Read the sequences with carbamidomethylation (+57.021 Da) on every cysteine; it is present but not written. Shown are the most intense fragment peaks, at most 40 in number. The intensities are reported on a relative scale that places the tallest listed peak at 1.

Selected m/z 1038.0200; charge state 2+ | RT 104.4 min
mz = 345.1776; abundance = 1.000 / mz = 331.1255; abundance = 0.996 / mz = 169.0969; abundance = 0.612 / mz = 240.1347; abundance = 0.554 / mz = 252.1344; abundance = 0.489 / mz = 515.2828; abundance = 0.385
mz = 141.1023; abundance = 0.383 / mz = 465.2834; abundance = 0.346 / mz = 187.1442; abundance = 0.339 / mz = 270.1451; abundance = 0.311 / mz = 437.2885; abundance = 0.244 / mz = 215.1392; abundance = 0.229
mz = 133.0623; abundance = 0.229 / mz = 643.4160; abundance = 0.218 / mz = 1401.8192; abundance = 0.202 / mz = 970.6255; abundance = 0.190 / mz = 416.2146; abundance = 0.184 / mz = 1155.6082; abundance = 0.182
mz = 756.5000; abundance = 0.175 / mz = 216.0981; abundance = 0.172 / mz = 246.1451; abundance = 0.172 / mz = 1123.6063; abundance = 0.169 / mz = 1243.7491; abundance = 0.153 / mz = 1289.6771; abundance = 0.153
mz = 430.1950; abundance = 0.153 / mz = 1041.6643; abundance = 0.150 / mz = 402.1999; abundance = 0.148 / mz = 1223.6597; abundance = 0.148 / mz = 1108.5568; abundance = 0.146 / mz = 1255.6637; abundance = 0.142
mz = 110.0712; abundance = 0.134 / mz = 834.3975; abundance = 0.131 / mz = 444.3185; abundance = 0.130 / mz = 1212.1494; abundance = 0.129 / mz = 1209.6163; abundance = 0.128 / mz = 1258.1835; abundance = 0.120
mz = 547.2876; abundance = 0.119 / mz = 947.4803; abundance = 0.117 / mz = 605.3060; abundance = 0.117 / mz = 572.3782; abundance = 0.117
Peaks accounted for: 345.1776 -> y4, 416.2146 -> y5 +A, 547.2876 -> b5, 947.4803 -> b9
Sequence: ALAQYLADTLAEEQAAAPAAS (prob. 0.60)
Measured neutral mass: 2074.025 Da
Probable co-eluting peptide: TNDVAGDGTTTATILAQALIK, 2+, precursor 1037.56. Ions: 216.0981 -> b2, 331.1255 -> b3, 430.1950 -> b4, 444.3185 -> y4, 572.3782 -> y5, 643.4160 -> y6, 756.5000 -> y7, 970.6255 -> y9, 1041.6643 -> y10

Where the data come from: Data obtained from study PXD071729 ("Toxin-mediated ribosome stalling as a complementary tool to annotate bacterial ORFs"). The sample originates from Mycobacterium tuberculosis H37Rv. enzyme=trypsin. Source instrument: Orbitrap Eclipse.